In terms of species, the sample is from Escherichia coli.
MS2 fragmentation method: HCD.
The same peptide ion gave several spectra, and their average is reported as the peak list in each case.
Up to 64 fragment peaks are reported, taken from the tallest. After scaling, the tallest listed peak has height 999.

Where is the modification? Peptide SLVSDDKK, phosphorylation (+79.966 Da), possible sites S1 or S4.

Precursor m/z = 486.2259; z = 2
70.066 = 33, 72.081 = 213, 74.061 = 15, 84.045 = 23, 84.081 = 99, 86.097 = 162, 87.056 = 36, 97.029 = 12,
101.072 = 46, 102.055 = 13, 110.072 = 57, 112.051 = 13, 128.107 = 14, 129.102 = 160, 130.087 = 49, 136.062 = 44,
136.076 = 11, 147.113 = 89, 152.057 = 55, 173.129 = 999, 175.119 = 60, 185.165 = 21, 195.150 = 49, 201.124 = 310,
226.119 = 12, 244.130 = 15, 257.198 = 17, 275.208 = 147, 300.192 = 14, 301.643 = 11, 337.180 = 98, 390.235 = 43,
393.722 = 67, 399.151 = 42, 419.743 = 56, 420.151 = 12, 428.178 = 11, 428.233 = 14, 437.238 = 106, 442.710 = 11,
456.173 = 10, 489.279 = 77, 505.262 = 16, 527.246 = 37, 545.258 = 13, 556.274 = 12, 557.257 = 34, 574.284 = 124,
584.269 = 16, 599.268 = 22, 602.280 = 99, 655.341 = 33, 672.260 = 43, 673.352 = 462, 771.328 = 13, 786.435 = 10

The assignment to S4 agrees with b2 at 201.124, b3 at 300.192 and y5 at 672.260, while the assignment to S1 does not. The site of modification is S4; the peptide is SLVS(+79.97)DDKK.

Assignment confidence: very high, 99%
Labelled peaks:
ion	m/z
a2	173.129
y6-H3PO4	673.352
b2	201.124
imm(V)	72.081
imm(L/I)	86.097
y1-H2O	129.102
y2	275.208
y5-H3PO4	574.284
parent-H3PO4++	437.238
imm(K-NH3)	84.081
y6-H3PO4++	337.180
y1	147.113
y7-H3PO4++	393.722
y1-NH3	130.087
y5	672.260
y3	390.235
b6-H3PO4	599.268
y2-H2O	257.198
y4	505.262
y4-H2O++	244.130
b3	300.192
y6	771.328
y7++	442.710
y7-H3PO4	786.435